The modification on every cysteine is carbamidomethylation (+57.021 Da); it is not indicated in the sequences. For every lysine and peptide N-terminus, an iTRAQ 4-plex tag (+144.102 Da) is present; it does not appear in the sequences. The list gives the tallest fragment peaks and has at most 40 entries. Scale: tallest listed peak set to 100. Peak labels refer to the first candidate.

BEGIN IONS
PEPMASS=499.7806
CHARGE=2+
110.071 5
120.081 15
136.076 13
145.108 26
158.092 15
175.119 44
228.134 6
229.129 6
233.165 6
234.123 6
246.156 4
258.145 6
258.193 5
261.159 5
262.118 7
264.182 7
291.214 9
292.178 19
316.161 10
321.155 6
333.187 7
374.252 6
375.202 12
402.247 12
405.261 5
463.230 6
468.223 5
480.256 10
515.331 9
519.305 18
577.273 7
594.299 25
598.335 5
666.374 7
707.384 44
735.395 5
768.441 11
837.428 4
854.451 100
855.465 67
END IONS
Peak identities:
y1 +R	175.119
y2 +A	246.156
y3 +S	333.187
y4 +F	480.256
y5 +N	594.299
y6 +I	707.384
b1 +F	292.178
b2 +I	405.261
b3 +N	519.305
b4 +F	666.374
y1-NH3	158.092
y2-NH3	229.129
y3-NH3	316.161
y4-NH3	463.230
y5-NH3	577.273
b5-H2O	735.395
a1	264.182
internal IN	228.134
internal NF-CO	234.123
internal NF	262.118
internal INF	375.202
imm(F)	120.081
tag ion	145.108
Putative peptide: FINFSAR (99%)
Molecular formula: C44[13C]3H71N12[15N]O11 | Monoisotopic mass: 997.5467 Da | Intensity explained: 53% | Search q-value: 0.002 | Protein's organism: Mus musculus | Neutral mass: 997.547 Da | Stretches of unproven order: none

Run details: The analysed material came from Mus musculus. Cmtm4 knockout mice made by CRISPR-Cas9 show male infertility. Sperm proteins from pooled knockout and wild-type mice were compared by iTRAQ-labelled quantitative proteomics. Conditions of this sample: material: sperm; itraq mix: Cmtm4 knockout and wild type. Proteolysis: trypsin. The instrument was Q Exactive.